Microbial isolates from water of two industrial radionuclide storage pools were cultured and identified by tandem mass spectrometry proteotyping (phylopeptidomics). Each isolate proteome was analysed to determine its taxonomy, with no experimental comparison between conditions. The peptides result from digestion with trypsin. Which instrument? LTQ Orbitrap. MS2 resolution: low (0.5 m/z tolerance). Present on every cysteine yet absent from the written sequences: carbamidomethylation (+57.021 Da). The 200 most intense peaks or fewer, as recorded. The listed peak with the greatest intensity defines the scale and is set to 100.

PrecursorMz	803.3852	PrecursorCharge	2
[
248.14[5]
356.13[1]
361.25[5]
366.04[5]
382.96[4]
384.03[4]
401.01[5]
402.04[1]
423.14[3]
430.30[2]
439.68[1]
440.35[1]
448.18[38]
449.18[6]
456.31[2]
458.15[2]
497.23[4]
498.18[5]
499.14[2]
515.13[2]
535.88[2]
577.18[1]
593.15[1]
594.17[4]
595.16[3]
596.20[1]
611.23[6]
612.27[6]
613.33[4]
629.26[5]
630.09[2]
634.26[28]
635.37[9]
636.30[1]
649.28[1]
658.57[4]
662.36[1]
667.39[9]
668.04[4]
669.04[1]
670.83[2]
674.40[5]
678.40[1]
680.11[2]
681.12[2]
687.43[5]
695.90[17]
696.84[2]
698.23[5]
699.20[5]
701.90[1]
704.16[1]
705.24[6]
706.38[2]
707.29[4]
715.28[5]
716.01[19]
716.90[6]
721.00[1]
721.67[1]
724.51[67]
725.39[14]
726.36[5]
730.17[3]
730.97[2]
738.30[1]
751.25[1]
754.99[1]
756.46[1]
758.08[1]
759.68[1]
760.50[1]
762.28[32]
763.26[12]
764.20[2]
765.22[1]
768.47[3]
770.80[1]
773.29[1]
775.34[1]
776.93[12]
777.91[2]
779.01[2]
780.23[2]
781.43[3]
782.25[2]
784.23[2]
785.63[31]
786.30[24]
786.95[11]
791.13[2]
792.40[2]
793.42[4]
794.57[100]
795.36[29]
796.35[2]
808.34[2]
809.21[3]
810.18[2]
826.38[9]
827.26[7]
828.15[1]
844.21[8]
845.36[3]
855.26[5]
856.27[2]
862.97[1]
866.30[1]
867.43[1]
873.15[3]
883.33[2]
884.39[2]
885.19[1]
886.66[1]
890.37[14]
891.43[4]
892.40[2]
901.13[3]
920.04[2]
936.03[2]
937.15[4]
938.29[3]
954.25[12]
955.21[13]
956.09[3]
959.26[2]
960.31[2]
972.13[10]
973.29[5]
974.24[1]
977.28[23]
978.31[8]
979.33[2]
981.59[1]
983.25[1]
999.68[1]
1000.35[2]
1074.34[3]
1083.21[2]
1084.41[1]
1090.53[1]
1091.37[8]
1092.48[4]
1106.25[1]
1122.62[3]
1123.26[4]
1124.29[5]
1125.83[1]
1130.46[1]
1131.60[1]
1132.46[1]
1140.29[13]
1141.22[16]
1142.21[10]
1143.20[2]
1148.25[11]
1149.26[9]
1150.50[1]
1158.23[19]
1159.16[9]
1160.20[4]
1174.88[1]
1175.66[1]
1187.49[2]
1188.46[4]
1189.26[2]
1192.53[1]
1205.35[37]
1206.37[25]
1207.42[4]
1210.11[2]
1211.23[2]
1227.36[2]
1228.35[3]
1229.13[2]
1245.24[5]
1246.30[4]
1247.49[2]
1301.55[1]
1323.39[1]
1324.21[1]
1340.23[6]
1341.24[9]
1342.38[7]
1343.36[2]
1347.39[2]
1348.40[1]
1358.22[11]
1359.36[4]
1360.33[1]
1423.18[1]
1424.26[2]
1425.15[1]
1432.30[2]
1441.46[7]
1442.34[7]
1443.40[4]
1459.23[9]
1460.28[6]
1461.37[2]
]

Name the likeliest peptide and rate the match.
SAGGQGGNSQGAWSLTK
Posterior probability: 99%

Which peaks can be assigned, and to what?
y2 = 248.14, y4 = 448.18, y5 = 634.26, y6 = 705.24, y7 = 762.28, y8 = 890.37, y9 = 977.28, y10 = 1091.37, y11 = 1148.25, y12 = 1205.35, y13^2+ = 667.39, y14^2+ = 695.90, y15^2+ = 724.51, b5 = 401.01, b9 = 716.01, b10 = 844.21, b11 = 901.13, b12 = 972.13, b13 = 1158.23, b14 = 1245.24, b15 = 1358.22, b16 = 1459.23, y10-NH3 = 1074.34, b5-H2O = 382.96, b5-NH3 = 384.03, b12-H2O = 954.25, b12-NH3 = 955.21, b13-H2O = 1140.29, b13-NH3 = 1141.22, b14-H2O = 1227.36, b14-NH3 = 1228.35, b15-NH3 = 1341.24, b16-H2O = 1441.46, b16-NH3 = 1442.34, precursor-H2O^2+ = 794.57, b5 isotope = 402.04, y4 isotope = 449.18, y5 isotope = 635.37, y6 isotope = 706.38, b9 isotope = 716.90, y7 isotope = 763.26, b10 isotope = 845.36, y8 isotope = 891.43, b12-NH3 isotope = 956.09, b12 isotope = 973.29, y9 isotope = 978.31, y10 isotope = 1092.48, b13-NH3 isotope = 1142.21, y11 isotope = 1149.26, b13 isotope = 1159.16, y12 isotope = 1206.37, b14 isotope = 1246.30, b15-NH3 isotope = 1342.38, b15 isotope = 1359.36, b16-NH3 isotope = 1443.40, b16 isotope = 1460.28

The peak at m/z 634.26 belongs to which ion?
m/z 634.26, ion y5, the last 5 residues (WSLTK), charge 1+.